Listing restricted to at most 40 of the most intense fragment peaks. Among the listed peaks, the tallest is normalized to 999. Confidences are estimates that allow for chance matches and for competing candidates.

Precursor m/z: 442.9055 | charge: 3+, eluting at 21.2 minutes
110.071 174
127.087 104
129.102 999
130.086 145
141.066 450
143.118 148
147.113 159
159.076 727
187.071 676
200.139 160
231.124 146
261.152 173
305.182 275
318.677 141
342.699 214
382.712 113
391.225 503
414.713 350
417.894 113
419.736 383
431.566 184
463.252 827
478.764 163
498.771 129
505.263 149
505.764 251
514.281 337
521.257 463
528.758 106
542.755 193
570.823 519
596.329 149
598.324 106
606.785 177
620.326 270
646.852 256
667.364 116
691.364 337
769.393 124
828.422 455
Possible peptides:
#1 GELAKHAVSEGTK (high, 99%)
Chemical formula: C56H95N17O20
Monoisotopic mass: 1325.6939 Da
Precursor mass error: +0.6 ppm
Intensity explained: 58%
Bond coverage: 9 of 12
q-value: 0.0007
Order not fixed by the main ion series: G1-E2, S9-E10, G11-T12
Fragment annotation:
- immonium H, 110.071
- y1-H2O, 129.102
- y1-NH3, 130.086
- y1, 147.113
- a2, 159.076
- b2, 187.071
- internal-AK, 200.139
- y3, 305.182
- b6++, 318.677
- y8++, 414.713
- y9++, 478.764
- y10-NH3++, 505.764
- y10++, 514.281
- y5, 521.257
- y11++, 570.823
- y6, 620.326
- y7, 691.364
- y8, 828.422

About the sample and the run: The material is from Homo sapiens. Conditions of this sample: extract: HLA-I bound peptides (immunoprecipitation). The experiment did not involve protease digestion of the sample. Mass spectrometer: Orbitrap Fusion Lumos. Fragmentation method: HCD.